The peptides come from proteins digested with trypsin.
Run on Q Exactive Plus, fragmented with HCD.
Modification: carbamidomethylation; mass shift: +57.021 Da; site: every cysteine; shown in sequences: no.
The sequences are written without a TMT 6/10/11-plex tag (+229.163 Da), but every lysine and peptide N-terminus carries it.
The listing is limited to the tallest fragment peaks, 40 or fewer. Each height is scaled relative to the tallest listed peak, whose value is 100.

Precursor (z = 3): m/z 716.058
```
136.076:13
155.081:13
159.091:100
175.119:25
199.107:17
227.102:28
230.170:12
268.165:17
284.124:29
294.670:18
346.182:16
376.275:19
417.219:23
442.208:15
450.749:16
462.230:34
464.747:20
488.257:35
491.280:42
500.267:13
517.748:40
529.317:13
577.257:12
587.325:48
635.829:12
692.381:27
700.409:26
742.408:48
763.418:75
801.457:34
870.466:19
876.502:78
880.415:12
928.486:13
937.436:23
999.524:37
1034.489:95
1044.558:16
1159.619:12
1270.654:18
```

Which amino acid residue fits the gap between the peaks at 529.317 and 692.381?
For a gap of 163.064, the match is tyrosine (Y), with residue mass 163.063.

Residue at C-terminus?
Residue: arginine (R).

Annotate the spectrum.
* 136.076 = imm Y
* 159.091 = imm W
* 175.119 = y1
* 199.107 = internal PE-CO
* 227.102 = internal PE
* 230.170 = tag ion
* 284.124 = internal PEG
* 346.182 = y3
* 417.219 = y4
* 488.257 = y5
* 529.317 = b3
* 587.325 = y6
* 635.829 = y12++
* 692.381 = b4
* 700.409 = y7
* 763.418 = b5
* 801.457 = y8
* 876.502 = b6
* 1044.558 = y10
* 1159.619 = b9
* 1270.654 = y12

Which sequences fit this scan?
LGEYALPEGWTIVAAGNR (confidence 0.99)
Further peaks fit a co-eluting peptide: NFPPGWALPGGFVDTGER, 3+, precursor 716.04. Ions: y4 462.230, b2 491.280, y5 577.257, b5 742.408, y8 880.415, b6 928.486, y9 937.436, b7 999.524, y10 1034.489